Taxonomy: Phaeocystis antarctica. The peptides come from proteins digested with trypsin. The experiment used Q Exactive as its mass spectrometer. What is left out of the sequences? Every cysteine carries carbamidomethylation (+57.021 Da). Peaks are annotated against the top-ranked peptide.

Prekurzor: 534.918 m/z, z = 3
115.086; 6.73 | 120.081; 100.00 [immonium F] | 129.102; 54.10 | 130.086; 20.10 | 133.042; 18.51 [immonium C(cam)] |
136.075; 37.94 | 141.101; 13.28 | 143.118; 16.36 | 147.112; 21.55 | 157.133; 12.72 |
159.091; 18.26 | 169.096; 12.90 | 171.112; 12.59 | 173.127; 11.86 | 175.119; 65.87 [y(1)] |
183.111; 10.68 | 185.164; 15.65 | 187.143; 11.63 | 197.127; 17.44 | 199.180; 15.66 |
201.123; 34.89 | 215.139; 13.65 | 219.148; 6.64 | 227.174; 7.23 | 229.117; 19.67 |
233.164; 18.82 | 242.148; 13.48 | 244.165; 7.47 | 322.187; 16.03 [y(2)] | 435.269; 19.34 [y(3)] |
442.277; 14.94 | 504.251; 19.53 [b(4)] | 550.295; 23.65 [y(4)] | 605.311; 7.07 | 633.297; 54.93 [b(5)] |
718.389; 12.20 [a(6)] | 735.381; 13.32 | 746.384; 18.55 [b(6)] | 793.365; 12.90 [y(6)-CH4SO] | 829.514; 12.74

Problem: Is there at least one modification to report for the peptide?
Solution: Yes, the peptide is modified: oxidation on M8.

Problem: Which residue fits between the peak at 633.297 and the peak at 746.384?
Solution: The step is 113.087; leucine or isoleucine (L/I) has residue mass 113.084 and matches it.

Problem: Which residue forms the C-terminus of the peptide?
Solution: That is arginine (R).

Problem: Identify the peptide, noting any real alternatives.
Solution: ARFEELCM[Oxidation]DLFR (0.99)